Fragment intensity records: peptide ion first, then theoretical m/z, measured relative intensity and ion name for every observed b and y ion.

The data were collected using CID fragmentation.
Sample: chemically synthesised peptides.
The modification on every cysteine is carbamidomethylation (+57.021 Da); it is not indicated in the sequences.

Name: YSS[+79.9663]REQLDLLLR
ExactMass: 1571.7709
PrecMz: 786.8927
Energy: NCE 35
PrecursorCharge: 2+
mzs: [288.203, 401.287, 416.155, 418.101, 435.774, 472.697, 500.295, 514.371, 530.211, 574.202, 578.346, 586.753, 629.398, 643.295, 661.845, 699.837, 703.245, 705.361, 742.482, 831.303, 870.541, 944.387, 999.583, 1059.414, 1172.498, 1285.582, 1398.667]
intensities: [2, 9, 3, 1, 1, 1, 1, 100, 2, 5, 32, 3, 15, 5, 22, 3, 7, 4, 21, 5, 10, 7, 8, 34, 4, 4, 9]
assignment: ["y2", "y3", "b6 2+", "b3", "y7 2+", "b7 2+", "y8 2+", "y4", "b8 2+", "b4", "y9 2+", "b9 2+", "y5", "b10 2+", "y10 2+", "b11 2+", "b5", "y11 2+", "y6", "b6", "y7", "b7", "y8", "b8", "b9", "b10", "b11"]

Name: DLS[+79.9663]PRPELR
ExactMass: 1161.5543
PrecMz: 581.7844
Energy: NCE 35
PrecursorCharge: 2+
mzs: [175.119, 229.118, 288.203, 335.703, 373.665, 384.230, 396.117, 417.246, 438.187, 467.729, 493.169, 494.729, 514.298, 524.271, 649.271, 767.452, 875.366, 988.450]
intensities: [6, 1, 51, 3, 2, 100, 3, 1, 1, 26, 1, 3, 30, 68, 23, 1, 22, 3]
assignment: ["y1", "b2", "y2", "y5 2+", "b6 2+", "y6 2+", "b3", "y3", "b7 2+", "y7 2+", "b4", "b8 2+", "y4", "y8 2+", "b5", "y6", "b7", "b8"]

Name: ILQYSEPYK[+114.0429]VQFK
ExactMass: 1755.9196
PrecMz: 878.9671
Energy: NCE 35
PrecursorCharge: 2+
mzs: [294.181, 355.234, 422.240, 512.285, 518.297, 521.308, 605.329, 620.322, 701.854, 732.380, 734.372, 763.446, 765.883, 805.914, 822.425, 831.425, 926.509, 994.488, 1023.562, 1152.605, 1236.626, 1239.637, 1335.694, 1402.700, 1463.753, 1530.759, 1610.821]
intensities: [7, 12, 10, 7, 8, 19, 6, 2, 4, 8, 18, 9, 49, 7, 54, 2, 3, 3, 100, 24, 11, 32, 10, 23, 4, 3, 3]
assignment: ["y2", "b3", "y3", "y7 2+", "b4", "y4", "b5", "y9 2+", "y10 2+", "b11 2+", "b6", "y5", "y11 2+", "b12 2+", "y12 2+", "b7", "y6", "b8", "y7", "y8", "b9", "y9", "b10", "y10", "b11", "y11", "b12"]

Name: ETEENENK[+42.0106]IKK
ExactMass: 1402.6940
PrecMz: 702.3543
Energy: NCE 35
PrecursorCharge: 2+
mzs: [231.098, 275.208, 336.724, 360.140, 388.292, 458.267, 489.183, 522.788, 558.397, 587.309, 603.226, 629.302, 637.833, 672.440, 732.268, 801.483, 846.311, 915.526, 1016.417, 1044.568, 1129.501, 1173.611, 1257.596]
intensities: [3, 27, 3, 4, 16, 34, 4, 60, 24, 88, 8, 17, 100, 86, 9, 47, 3, 93, 15, 47, 20, 19, 15]
assignment: ["b2", "y2", "y5 2+", "b3", "y3", "y7 2+", "b4", "y8 2+", "y4", "y9 2+", "b5", "b10 2+", "y10 2+", "y5", "b6", "y6", "b7", "y7", "b8", "y8", "b9", "y9", "b10"]

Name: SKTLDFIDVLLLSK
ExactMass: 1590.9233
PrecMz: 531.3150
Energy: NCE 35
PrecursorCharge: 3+
mzs: [215.637, 216.134, 230.660, 234.145, 287.202, 317.182, 336.736, 346.684, 347.229, 394.250, 403.226, 430.266, 450.792, 460.313, 510.274, 524.326, 545.293, 566.816, 573.397, 581.840, 623.358, 638.382, 672.465, 679.900, 688.905, 692.361, 723.416, 752.953, 787.492, 805.445, 900.576, 920.472, 1019.541, 1132.625, 1245.709]
intensities: [6, 14, 2, 21, 8, 2, 8, 10, 33, 34, 74, 14, 12, 100, 55, 12, 9, 42, 69, 5, 41, 1, 27, 52, 8, 46, 21, 2, 98, 25, 3, 13, 10, 5, 6]
assignment: ["b4 2+", "b2", "y4 2+", "y2", "y5 2+", "b3", "y6 2+", "b6 2+", "y3", "y7 2+", "b7 2+", "b4", "y8 2+", "y4", "b9 2+", "y9 2+", "b5", "b10 2+", "y5", "y10 2+", "b11 2+", "y11 2+", "y6", "b12 2+", "y12 2+", "b6", "b13 2+", "y13 2+", "y7", "b7", "y8", "b8", "b9", "b10", "b11"]

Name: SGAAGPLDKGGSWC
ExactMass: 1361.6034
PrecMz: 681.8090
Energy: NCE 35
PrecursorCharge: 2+
mzs: [216.098, 287.135, 344.156, 365.128, 441.209, 452.160, 456.233, 461.708, 499.749, 509.181, 510.234, 538.745, 554.293, 566.203, 574.264, 592.788, 609.782, 638.293, 669.320, 694.298, 797.415, 809.325, 854.437, 911.458, 922.409, 998.490, 1019.461, 1076.483, 1147.520, 1184.569, 1218.557]
intensities: [15, 16, 30, 24, 3, 5, 3, 3, 3, 7, 26, 31, 21, 15, 68, 22, 23, 17, 27, 24, 14, 33, 6, 15, 7, 34, 100, 74, 8, 62, 1]
assignment: ["b3", "b4", "b5", "y2", "b6", "y3", "b11 2+", "y8 2+", "b12 2+", "y4", "y9 2+", "y10 2+", "b7", "y5", "y11 2+", "b13 2+", "y12 2+", "y13 2+", "b8", "y6", "b9", "y7", "b10", "b11", "y8", "b12", "y9", "y10", "y11", "b13", "y12"]

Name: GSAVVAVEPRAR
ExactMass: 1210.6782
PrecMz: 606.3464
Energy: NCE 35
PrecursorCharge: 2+
mzs: [175.119, 216.098, 246.156, 315.166, 364.214, 399.733, 414.235, 449.267, 483.772, 485.272, 498.801, 499.310, 519.291, 534.320, 577.836, 584.340, 628.353, 713.383, 727.421, 798.458, 897.526, 966.537, 1037.574]
intensities: [2, 4, 3, 13, 4, 11, 7, 17, 5, 11, 9, 100, 3, 9, 6, 13, 14, 7, 20, 36, 22, 4, 10]
assignment: ["y1", "b3", "y2", "b4", "y6 2+", "y7 2+", "b5", "y8 2+", "b10 2+", "b6", "y9 2+", "y4", "b11 2+", "y10 2+", "y11 2+", "b7", "y5", "b8", "y6", "y7", "y8", "b10", "b11"]

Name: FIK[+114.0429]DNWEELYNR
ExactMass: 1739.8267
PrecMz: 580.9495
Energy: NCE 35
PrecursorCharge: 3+
mzs: [175.119, 226.616, 261.160, 283.158, 289.162, 347.680, 412.201, 452.225, 459.727, 503.298, 505.241, 524.248, 562.262, 565.309, 588.770, 618.325, 619.775, 645.312, 694.352, 726.843, 732.367, 740.844, 783.865, 797.386, 823.394, 918.447, 1047.489, 1176.532]
intensities: [2, 2, 24, 4, 15, 3, 6, 100, 13, 9, 7, 45, 18, 46, 9, 5, 3, 53, 76, 8, 24, 90, 4, 5, 21, 15, 6, 3]
assignment: ["y1", "y3 2+", "b2", "y4 2+", "y2", "y5 2+", "y6 2+", "y3", "b6 2+", "b3", "y7 2+", "b7 2+", "y8 2+", "y4", "b8 2+", "b4", "y9 2+", "b9 2+", "y5", "b10 2+", "b5", "y10 2+", "b11 2+", "y11 2+", "y6", "b6", "b7", "b8"]